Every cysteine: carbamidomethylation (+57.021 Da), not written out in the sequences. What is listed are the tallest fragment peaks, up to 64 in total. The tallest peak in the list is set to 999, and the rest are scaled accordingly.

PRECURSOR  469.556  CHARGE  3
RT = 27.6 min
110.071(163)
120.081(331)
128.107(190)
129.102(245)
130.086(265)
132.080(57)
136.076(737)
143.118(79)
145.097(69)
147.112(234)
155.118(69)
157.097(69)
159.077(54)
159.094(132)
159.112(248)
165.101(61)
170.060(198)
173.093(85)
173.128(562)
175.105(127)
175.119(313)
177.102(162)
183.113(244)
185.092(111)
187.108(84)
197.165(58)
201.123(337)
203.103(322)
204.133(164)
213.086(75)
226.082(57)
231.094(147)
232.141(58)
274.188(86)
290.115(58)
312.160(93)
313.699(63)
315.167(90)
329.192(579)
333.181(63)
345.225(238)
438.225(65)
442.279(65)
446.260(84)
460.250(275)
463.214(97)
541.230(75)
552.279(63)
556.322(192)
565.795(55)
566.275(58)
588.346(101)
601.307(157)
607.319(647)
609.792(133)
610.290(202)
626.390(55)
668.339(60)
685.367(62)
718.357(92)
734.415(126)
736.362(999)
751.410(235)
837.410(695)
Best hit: QAEETYENIPGR
Confidence: 99%
PTMs: none | Formula: C59H91N17O23 | Monoisotopic mass: 1405.6474 Da | Explained intensity: 18% | Backbone bonds with an ion: 6 of 11 | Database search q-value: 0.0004 | Protein match: Importin-5 (Ipo5, Q8BKC5) | Protein positions: 28-39 | Order taken from the database: Q1-Y6
Annotated peaks: 136.08 [imm Y] | 329.19 [y3+] | 175.12 [y1+] | 556.32 [y5+] | 541.23 [b5-H2O+] | 442.28 [y4+] | 685.37 [y6+] | 165.10 [y3++] | 668.34 [y6-NH3+] | 232.14 [y2+]

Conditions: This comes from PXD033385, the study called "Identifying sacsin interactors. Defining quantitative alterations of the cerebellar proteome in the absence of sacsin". The study covers Homo sapiens and Mus musculus. Sample conditions: strain: C57BL/6; material: cerebellum; genotype: wild type; extract: whole tissue lysate (8 M urea); method: Orbitrap Exploris 480. Digestion of the proteins employed trypsin. How were the ions fragmented? By HCD.